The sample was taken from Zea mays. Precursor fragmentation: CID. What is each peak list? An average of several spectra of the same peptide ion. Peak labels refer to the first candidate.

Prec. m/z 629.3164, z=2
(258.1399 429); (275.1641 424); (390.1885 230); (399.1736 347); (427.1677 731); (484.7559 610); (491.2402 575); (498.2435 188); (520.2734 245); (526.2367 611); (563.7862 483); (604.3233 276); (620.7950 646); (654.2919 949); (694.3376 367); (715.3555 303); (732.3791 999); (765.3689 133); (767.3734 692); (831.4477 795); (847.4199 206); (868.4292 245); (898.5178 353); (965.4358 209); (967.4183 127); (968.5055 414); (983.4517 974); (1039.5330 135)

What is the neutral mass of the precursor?
From (m/z − 1.00728) × 2 we get 1256.618 Da.

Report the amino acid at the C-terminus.
Lysine, K.

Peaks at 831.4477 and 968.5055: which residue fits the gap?
It works out to 137.0578, which fits histidine (H) (residue mass 137.0589).

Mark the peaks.
y2 +QK	275.1641
y3 +D	390.1885
y4 +T	491.2402
y5 +I	604.3233
y6 +Q	732.3791
y7 +V	831.4477
y8 +H	968.5055
y8^2+	484.7559
y9 +A	1039.5330
y9^2+	520.2734
y10^2+ +S	563.7862
b4	427.1677
b5 +V	526.2367
b6 +Q	654.2919
b7 +I	767.3734
b8 +T	868.4292
b9 +D	983.4517
y2-NH3	258.1399
y6-NH3	715.3555
b9-H2O	965.4358
a4	399.1736
a5	498.2435
precursor-NH3^2+	620.7950

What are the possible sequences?
MSAHVQITDQK, 99%

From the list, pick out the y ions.
y2, y3, y4, y5, y6, y7, y8, y9 and y10.

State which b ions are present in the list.
b4, b5, b6, b7, b8 and b9.

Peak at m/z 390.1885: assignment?
That's y3 at m/z 390.1885, in other words the last 3 residues (DQK), charge 1+.

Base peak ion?
m/z 732.3791 is identified as y6, representing the last 6 residues (QITDQK), charge 1+.